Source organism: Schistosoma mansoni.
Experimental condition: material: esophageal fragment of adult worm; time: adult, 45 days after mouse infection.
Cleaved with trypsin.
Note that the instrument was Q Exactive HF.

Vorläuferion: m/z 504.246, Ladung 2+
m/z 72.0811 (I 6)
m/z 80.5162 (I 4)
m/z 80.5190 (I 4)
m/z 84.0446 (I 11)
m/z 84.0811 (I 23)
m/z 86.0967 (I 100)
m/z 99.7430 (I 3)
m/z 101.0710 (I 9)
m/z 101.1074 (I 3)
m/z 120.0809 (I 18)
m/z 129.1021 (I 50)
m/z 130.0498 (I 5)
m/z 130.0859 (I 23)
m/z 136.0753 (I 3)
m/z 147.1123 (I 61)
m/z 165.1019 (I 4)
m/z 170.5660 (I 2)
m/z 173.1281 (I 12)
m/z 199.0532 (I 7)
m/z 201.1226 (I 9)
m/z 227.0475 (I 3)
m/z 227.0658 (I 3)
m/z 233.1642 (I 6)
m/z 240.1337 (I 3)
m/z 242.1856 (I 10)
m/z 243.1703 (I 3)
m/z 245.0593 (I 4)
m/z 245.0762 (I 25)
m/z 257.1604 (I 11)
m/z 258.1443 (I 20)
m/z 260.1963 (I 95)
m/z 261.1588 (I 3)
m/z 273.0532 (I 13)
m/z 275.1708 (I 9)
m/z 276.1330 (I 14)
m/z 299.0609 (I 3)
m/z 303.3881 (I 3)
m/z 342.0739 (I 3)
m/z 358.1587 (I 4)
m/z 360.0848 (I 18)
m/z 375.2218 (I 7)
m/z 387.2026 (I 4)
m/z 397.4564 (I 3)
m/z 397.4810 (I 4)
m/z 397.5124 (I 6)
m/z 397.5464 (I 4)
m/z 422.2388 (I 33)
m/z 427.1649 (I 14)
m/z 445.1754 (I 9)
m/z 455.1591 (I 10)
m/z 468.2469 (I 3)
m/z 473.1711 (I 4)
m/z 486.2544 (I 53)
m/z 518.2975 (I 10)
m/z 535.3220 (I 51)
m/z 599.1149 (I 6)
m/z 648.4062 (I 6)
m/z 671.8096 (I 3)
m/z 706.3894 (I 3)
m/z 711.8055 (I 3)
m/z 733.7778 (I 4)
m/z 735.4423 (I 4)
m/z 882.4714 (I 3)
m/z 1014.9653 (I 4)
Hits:
* C[Pyro-carbamidomethyl]ESLLFQK 75%
Observed mass: 1006.477 Da
Fragment annotation: 147.1123 = y1 | 275.1708 = y2 | 422.2388 = y3 | 535.3220 = y4 | 648.4062 = y5 | 735.4423 = y6 | 273.0532 = b2 | 360.0848 = b3 | 473.1711 = b4 | 129.1021 = y1-H2O | 130.0859 = y1-NH3 | 257.1604 = y2-H2O | 258.1443 = y2-NH3 | 518.2975 = y4-NH3 | 342.0739 = b3-H2O | 455.1591 = b4-H2O | 245.0593 = a2 | 445.1754 = a4 | 173.1281 = internal SL-CO | 201.1226 = internal SL | 233.1642 = internal LF-CO | 261.1588 = internal LF | 276.1330 = internal FQ | 84.0446 = imm E-H2O | 84.0811 = imm K-NH3 | 86.0967 = imm L/I | 101.0710 = imm Q | 101.1074 = imm K | 120.0809 = imm F